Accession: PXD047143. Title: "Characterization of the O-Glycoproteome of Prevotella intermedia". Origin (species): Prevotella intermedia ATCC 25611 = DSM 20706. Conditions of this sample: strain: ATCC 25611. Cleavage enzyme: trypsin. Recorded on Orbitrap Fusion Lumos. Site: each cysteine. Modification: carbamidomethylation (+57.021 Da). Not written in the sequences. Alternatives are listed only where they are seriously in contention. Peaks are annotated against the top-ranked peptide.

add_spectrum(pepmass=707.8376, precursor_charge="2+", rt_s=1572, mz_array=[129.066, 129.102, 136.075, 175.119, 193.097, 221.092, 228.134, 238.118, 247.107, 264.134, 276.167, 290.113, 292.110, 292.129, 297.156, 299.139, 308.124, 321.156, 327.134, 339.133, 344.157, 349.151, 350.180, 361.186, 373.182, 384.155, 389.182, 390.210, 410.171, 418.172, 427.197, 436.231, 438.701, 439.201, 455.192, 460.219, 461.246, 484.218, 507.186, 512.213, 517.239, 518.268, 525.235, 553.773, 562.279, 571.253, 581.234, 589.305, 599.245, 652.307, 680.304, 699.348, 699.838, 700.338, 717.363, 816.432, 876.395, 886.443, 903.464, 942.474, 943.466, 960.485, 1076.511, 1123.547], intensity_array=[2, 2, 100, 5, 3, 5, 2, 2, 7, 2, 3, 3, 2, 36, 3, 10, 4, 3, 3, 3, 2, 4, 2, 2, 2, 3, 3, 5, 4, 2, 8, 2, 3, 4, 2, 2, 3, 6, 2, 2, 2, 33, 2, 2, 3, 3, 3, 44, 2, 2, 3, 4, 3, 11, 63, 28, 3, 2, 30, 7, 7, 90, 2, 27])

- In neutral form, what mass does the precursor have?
  The calculation (m/z − 1.00728) × 2 returns 1413.661 Da.

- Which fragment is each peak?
  y1 175.119
y2 276.167
y3 390.210
y4 461.246
y5 518.268
y6 589.305
y7 717.363
y8 816.432
y9 903.464
y10 960.485
y11 1123.547
y11^2+ 562.279
b2 129.066
b3 292.129
b4 455.192
b5 512.213
b6 599.245
y3-NH3 373.182
y7-H2O 699.348
y7-NH3 700.338
y7-H2O^2+ 350.180
y9-NH3 886.443
y10-H2O 942.474
y10-NH3 943.466
b6-H2O 581.234
b7-H2O 680.304
a3 264.134
a4 427.197
a5 484.218
a6 571.253
int GY-CO 193.097
int GY 221.092
int VQ 228.134
int YGS-H2O 290.113
int YY-CO 299.139
int YGS 308.124
int YY 327.134
int GANT 344.157
int GYY 384.155
imm. Y 136.075

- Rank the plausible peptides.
    AGYYGSVQAGANTR (confidence 99%)

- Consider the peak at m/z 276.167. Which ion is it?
  m/z 276.167 is identified as y2, representing the last 2 residues (TR), charge 1+.

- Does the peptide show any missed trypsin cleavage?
  Missed cleavages: none.

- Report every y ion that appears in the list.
  y1, y2, y3, y4, y5, y6, y7, y8, y9, y10 and y11.

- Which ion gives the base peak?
  m/z: 136.075 | Ion: imm. Y | Description: the immonium ion of tyrosine